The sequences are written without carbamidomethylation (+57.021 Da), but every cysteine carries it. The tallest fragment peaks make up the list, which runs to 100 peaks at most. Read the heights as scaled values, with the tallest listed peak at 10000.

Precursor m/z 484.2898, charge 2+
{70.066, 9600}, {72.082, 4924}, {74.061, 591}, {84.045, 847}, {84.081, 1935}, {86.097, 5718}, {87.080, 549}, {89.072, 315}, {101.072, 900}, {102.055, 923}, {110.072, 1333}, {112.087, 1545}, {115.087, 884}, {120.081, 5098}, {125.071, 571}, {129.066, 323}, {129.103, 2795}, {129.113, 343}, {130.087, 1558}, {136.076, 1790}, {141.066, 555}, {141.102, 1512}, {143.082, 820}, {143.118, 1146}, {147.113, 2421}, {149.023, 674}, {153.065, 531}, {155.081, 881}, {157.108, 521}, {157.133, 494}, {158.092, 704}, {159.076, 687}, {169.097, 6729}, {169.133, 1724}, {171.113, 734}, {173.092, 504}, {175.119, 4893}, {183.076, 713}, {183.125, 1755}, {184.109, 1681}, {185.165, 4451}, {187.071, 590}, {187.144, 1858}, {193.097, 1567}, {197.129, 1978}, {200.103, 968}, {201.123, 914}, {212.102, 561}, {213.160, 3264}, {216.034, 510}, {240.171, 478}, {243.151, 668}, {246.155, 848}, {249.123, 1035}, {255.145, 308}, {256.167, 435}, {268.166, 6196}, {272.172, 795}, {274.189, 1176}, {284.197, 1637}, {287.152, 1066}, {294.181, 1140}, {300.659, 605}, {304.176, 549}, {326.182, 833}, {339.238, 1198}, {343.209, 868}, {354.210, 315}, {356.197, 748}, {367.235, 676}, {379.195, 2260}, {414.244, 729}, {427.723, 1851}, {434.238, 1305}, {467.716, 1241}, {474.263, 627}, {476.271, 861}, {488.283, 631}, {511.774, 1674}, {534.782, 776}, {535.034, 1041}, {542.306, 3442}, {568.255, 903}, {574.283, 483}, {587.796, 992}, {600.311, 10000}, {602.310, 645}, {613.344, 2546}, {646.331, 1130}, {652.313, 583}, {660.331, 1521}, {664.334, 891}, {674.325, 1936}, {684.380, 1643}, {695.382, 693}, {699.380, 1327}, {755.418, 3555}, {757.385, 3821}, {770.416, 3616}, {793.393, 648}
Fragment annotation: 70.066 (immonium P), 72.082 (immonium V), 86.097 (immonium L/I), 112.087 (immonium R-NH3), 129.113 (immonium R), 157.108 (y1-H2O), 158.092 (y1-NH3), 175.119 (y1), 185.165 (a2), 200.103 (AAG internal), 213.160 (b2), 246.155 (y2), 256.167 (LAA internal), 284.197 (b3), 326.182 (y3-NH3), 343.209 (y3), 414.244 (y4), 542.306 (y6), 613.344 (y7), 684.380 (y8), 755.418 (y9)
Likeliest peptide: VLAAAGAAPAR
ID confidence: 99%
Molecular formula: C42H74N14O12 | Precursor mass error: +4.1 ppm | Bonds covered: 8 of 10 | Protein: PBP domain-containing protein (FRAAL4947, Q0RG01) | Location: 235-245 | Species: Frankia alni | Precursor neutral mass: 966.565 Da | Stretches of unproven order: V1-L2, G6-A7

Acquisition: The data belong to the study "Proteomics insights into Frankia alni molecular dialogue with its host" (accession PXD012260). Species of origin: Frankia alni ACN14a. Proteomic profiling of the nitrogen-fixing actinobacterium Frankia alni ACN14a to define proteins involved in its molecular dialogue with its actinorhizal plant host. The sample: strain: ACN14a. Digest: trypsin. Acquisition instrument: Q Exactive.